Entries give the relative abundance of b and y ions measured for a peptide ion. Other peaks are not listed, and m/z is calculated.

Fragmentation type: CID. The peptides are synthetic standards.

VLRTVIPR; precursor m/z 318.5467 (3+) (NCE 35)
136.589 ... 50 = y2++
175.119 ... 20 = y1
185.134 ... 130 = b3++
193.132 ... 50 = y3++
213.160 ... 110 = b2
235.658 ... 20 = b4++
272.172 ... 999 = y2
285.192 ... 200 = b5++
341.734 ... 330 = b6++
369.261 ... 40 = b3
371.240 ... 480 = y6++
385.256 ... 310 = y3
427.782 ... 749 = y7++
470.309 ... 60 = b4
569.377 ... 350 = b5

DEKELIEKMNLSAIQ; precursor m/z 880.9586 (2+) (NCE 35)
260.160 ... 40 = y2
331.198 ... 20 = y3
373.172 ... 20 = b3
418.230 ... 60 = y4
502.214 ... 80 = b4
517.271 ... 10 = y9++
531.314 ... 40 = y5
573.813 ... 10 = y10++
615.298 ... 170 = b5
630.355 ... 40 = y11++
645.357 ... 100 = y6
672.347 ... 70 = b11++
694.876 ... 50 = y12++
715.863 ... 50 = b12++
728.383 ... 400 = b6
751.382 ... 390 = b13++
758.924 ... 270 = y13++
776.397 ... 120 = y7
807.924 ... 999 = b14++
823.445 ... 180 = y14++
857.425 ... 200 = b7
904.492 ... 160 = y8
985.520 ... 130 = b8
1033.535 ... 310 = y9
1116.561 ... 110 = b9
1146.619 ... 170 = y10
1230.604 ... 110 = b10
1259.703 ... 110 = y11
1343.688 ... 280 = b11
1388.745 ... 70 = y12
1430.720 ... 90 = b12
1501.757 ... 170 = b13
1614.841 ... 80 = b14

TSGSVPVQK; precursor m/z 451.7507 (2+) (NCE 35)
147.113 ... 128 = y1
189.087 ... 307 = b2
246.108 ... 26 = b3
275.171 ... 51 = y2
285.684 ... 13 = y5++
329.200 ... 26 = y6++
333.140 ... 102 = b4
357.711 ... 77 = y7++
374.240 ... 205 = y3
401.227 ... 141 = y8++
432.209 ... 474 = b5
471.293 ... 628 = y4
529.262 ... 51 = b6
570.361 ... 282 = y5
628.330 ... 77 = b7
657.393 ... 128 = y6
714.414 ... 999 = y7
756.389 ... 128 = b8
801.446 ... 64 = y8

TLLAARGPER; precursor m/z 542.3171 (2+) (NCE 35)
175.119 ... 320 = y1
215.139 ... 290 = b2
307.672 ... 20 = y5++
313.703 ... 10 = b6++
328.223 ... 130 = b3
343.191 ... 40 = y6++
378.709 ... 60 = y7++
399.260 ... 50 = b4
401.214 ... 80 = y3
435.251 ... 180 = y8++
455.261 ... 20 = b9++
458.236 ... 559 = y4
470.297 ... 40 = b5
491.793 ... 70 = y9++
614.337 ... 30 = y5
626.398 ... 320 = b6
683.420 ... 60 = b7
685.374 ... 50 = y6
756.411 ... 60 = y7
780.473 ... 20 = b8
869.495 ... 40 = y8
909.515 ... 999 = b9

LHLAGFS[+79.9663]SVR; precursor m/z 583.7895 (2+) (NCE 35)
175.119 ... 50 = y1
251.150 ... 999 = b2
274.187 ... 250 = y2
338.147 ... 70 = y5++
361.219 ... 10 = y3
364.234 ... 809 = b3
435.271 ... 360 = b4
447.199 ... 20 = b8++
458.718 ... 30 = y8++
492.293 ... 140 = b5
496.734 ... 20 = b9++
527.247 ... 280 = y9++
528.218 ... 300 = y4
639.361 ... 230 = b6
675.286 ... 100 = y5
732.308 ... 500 = y6
803.345 ... 619 = y7
893.392 ... 60 = b8
916.429 ... 819 = y8
992.460 ... 40 = b9

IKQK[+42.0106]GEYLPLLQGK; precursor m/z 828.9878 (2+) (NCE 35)
242.186 ... 20 = b2
332.193 ... 80 = y3
370.245 ... 80 = b3
384.753 ... 20 = y7++
445.277 ... 90 = y4
466.284 ... 20 = y8++
501.785 ... 10 = b8++
540.350 ... 120 = b4
550.311 ... 30 = b9++
558.361 ... 40 = y5
559.316 ... 20 = y10++
597.372 ... 60 = b5
606.853 ... 30 = b10++
644.369 ... 20 = y11++
655.414 ... 999 = y6
663.395 ... 80 = b11++
708.398 ... 200 = y12++
726.414 ... 150 = b6
727.424 ... 90 = b12++
755.935 ... 80 = b13++
768.498 ... 250 = y7
772.446 ... 280 = y13++
889.478 ... 150 = b7
931.561 ... 220 = y8
1002.562 ... 629 = b8
1060.604 ... 130 = y9
1099.615 ... 60 = b9
1117.625 ... 470 = y10
1212.699 ... 200 = b10
1287.731 ... 270 = y11
1325.783 ... 300 = b11
1415.789 ... 130 = y12
1453.841 ... 160 = b12
1510.863 ... 50 = b13

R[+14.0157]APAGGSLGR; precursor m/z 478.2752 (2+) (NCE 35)
175.119 ... 180 = y1
232.140 ... 110 = y2
242.161 ... 80 = b2
245.143 ... 10 = y5++
306.167 ... 120 = b7++
309.172 ... 30 = y7++
345.224 ... 120 = y3
357.698 ... 380 = y8++
362.709 ... 140 = b8++
391.219 ... 40 = b9++
393.217 ... 360 = y9++
410.251 ... 100 = b4
432.257 ... 230 = y4
467.272 ... 130 = b5
489.278 ... 60 = y5
524.294 ... 150 = b6
546.299 ... 190 = y6
611.326 ... 380 = b7
617.337 ... 110 = y7
714.389 ... 999 = y8
724.410 ... 579 = b8
781.432 ... 430 = b9
785.426 ... 430 = y9

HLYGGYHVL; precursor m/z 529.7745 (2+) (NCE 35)
231.170 ... 20 = y2
251.150 ... 170 = b2
368.229 ... 20 = y3
414.693 ... 999 = b7++
464.227 ... 599 = b8++
471.235 ... 10 = b4
588.314 ... 20 = y5
645.336 ... 60 = y6
691.320 ... 150 = b6
808.399 ... 320 = y7
828.379 ... 110 = b7
921.483 ... 60 = y8

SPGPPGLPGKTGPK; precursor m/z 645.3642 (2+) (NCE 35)
242.114 ... 20 = b3
301.187 ... 20 = y3
339.166 ... 10 = b4
402.235 ... 50 = y4
476.285 ... 80 = y10++
493.241 ... 10 = b6
523.785 ... 10 = b12++
524.811 ... 629 = y11++
553.322 ... 999 = y12++
572.311 ... 20 = b13++
587.351 ... 20 = y6
601.848 ... 170 = y13++
606.325 ... 90 = b7
684.404 ... 450 = y7
797.488 ... 40 = y8
854.509 ... 70 = y9
888.494 ... 20 = b10
951.562 ... 290 = y10
1046.563 ... 20 = b12
1048.615 ... 80 = y11
1105.636 ... 90 = y12
1143.616 ... 10 = b13

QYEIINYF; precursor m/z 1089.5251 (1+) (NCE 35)
421.172 ... 128 = b3
443.193 ... 21 = y3
534.256 ... 213 = b4
556.277 ... 42 = y4
647.340 ... 319 = b5
669.361 ... 64 = y5
761.383 ... 255 = b6
798.403 ... 64 = y6
924.446 ... 999 = b7

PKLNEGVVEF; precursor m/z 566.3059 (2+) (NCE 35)
166.086 ... 90 = y1
226.155 ... 50 = b2
295.129 ... 140 = y2
339.239 ... 60 = b3
369.711 ... 20 = b7++
394.197 ... 150 = y3
419.245 ... 60 = b8++
453.282 ... 80 = b4
483.766 ... 889 = b9++
493.266 ... 50 = y4
550.287 ... 50 = y5
582.325 ... 140 = b5
639.346 ... 40 = b6
679.330 ... 30 = y6
738.414 ... 609 = b7
793.373 ... 40 = y7
837.483 ... 999 = b8
906.457 ... 60 = y8
966.525 ... 400 = b9
1034.552 ... 10 = y9

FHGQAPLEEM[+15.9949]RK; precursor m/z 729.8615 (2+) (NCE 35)
285.135 ... 515 = b2
303.214 ... 30 = y2
342.156 ... 151 = b3
411.213 ... 30 = y6++
450.249 ... 182 = y3
470.215 ... 182 = b4
495.258 ... 91 = y8++
505.241 ... 61 = b9++
541.252 ... 575 = b5
559.287 ... 121 = y9++
579.292 ... 212 = y4
587.798 ... 394 = y10++
638.305 ... 121 = b6
656.327 ... 575 = y11++
708.334 ... 303 = y5
751.389 ... 61 = b7
821.419 ... 363 = y6
880.431 ... 151 = b8
918.471 ... 999 = y7
989.508 ... 363 = y8
1009.474 ... 121 = b9
1117.567 ... 61 = y9
1156.509 ... 212 = b10
1174.589 ... 787 = y10
1312.610 ... 61 = b11